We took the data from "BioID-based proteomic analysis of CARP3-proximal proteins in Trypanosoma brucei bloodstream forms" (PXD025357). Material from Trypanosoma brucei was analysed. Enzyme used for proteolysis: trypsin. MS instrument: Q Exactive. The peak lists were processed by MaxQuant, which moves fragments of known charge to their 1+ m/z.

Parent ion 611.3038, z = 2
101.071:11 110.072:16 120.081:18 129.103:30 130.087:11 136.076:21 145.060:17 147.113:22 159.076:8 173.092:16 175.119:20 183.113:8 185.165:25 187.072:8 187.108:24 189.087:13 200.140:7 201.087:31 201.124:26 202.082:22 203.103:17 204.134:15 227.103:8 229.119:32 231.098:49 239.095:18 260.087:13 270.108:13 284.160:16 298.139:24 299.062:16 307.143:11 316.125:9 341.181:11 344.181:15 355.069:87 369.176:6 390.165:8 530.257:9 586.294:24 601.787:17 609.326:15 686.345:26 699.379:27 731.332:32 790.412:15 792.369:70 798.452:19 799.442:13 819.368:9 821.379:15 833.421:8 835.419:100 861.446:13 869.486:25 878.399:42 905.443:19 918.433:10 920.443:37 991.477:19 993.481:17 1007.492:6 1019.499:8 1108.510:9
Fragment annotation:
147.11 y1
204.13 y2
609.33 y5
835.42 y7
993.48 y9
1108.51 y10
229.12 b2
129.10 y1-H2O
130.09 y1-NH3
187.11 y2-NH3
298.14 b3-H2O
369.18 b4-H2O
201.12 a2
390.17 internal PEY
136.08 imm. Y
Possible peptides:
#1 LDSAPEYIEGK (very high, 99%)
Mods: none; Calculated mass: 1220.5925 Da; Matched intensity: 27%; Backbone bonds with an ion: 6 of 10; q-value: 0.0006; Source protein: Intraflagellar transport protein 56 homolog (PIFTC3, Q57ZL2); Position in protein: 492-502; Protein's organism: Trypanosoma brucei; Observed mass: 1220.593 Da; Residues whose order the peaks leave open: S3-A4, P5-E6, Y7-E9